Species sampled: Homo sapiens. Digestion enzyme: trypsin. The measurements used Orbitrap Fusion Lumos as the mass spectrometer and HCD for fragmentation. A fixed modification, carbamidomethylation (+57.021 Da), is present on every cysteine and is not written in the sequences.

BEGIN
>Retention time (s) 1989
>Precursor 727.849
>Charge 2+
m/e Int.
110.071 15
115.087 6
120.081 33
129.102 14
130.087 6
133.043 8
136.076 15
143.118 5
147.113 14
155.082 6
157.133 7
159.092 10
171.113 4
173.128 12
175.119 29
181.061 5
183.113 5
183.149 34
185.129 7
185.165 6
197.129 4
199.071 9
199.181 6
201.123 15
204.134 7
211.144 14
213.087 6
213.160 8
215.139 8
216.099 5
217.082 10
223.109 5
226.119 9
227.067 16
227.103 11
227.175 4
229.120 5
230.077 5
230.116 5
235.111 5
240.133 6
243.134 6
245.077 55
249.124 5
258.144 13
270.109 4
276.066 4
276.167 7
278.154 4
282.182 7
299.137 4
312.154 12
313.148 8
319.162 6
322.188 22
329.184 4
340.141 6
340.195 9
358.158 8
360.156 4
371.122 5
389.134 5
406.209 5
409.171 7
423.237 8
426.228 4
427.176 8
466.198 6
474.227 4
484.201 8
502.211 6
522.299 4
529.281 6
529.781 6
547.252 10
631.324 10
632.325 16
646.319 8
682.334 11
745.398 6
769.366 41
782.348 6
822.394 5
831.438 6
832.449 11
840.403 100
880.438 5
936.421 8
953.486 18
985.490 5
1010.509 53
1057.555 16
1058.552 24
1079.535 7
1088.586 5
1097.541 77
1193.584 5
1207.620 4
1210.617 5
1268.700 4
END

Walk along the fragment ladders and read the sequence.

The precursor sits at m/z 727.849 with charge 2+, so the neutral mass is 1453.683 Da.

Reading the y ions from the C-terminus, with water plus a proton (19.018) as the start:
y1 175.119: +156.101 = R
y2 276.167: +101.048 = T
y3 423.237: +147.070 = F
y4 522.299: +99.062 = V
y5 682.334: +160.035 = C(+57.02)
y6 769.366: +87.032 = S
y7 840.403: +71.037 = A
y8 953.486: +113.083 = L/I
y9 1010.509: +57.023 = G
y10 1097.541: +87.032 = S
y11 1210.617: +113.076 = L/I
Subtract the last y ion from the whole peptide (MH+): 244.07 = possibly D + E, or M(+15.99) + P (order not shown)

The b series is read from the N-terminus and starts from a proton (1.007):
b2 245.077: +244.070 = possibly D + E, or M(+15.99) + P (order not shown)
b3 358.158: +113.081 = L/I
b5 502.211: +144.053 = possibly G + S (order not shown)

Reading, N- to C-terminus: <244.070>LSGLASCVFTR (unresolved stretches are given as masses). Leu and Ile weigh the same, so both are written L.

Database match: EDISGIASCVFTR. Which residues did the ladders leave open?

ED accounts for the 244.070 gap (calc. 244.070).
Calculated mass 1453.687 Da; observed 1453.683 Da.

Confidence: almost certain
What each peak is:
m/z 840.403: y7
m/z 1097.541: y10
m/z 245.077: b2
m/z 1010.509: y9
m/z 769.366: y6
m/z 120.081: imm(F)
m/z 175.119: y1
m/z 953.486: y8
m/z 227.067: b2-18
m/z 201.123: internal-IS
m/z 258.144: internal-ISG
m/z 173.128: internal-IS-28
m/z 682.334: y5
m/z 217.082: a2
m/z 133.043: imm(C(cam))
m/z 423.237: y3
m/z 484.201: b5-18
m/z 358.158: b3
m/z 1079.535: y10-18
m/z 157.133: internal-IA-28
m/z 185.129: internal-IA
m/z 276.167: y2
m/z 240.133: internal-ISG-18
m/z 502.211: b5
m/z 229.120: internal-DI
m/z 143.118: internal-GI-28
m/z 1210.617: y11
m/z 249.124: internal-FT
m/z 822.394: y7-18
m/z 183.113: internal-IS-18
m/z 406.209: y3-17
m/z 522.299: y4
m/z 171.113: internal-GI
m/z 329.184: internal-SGIA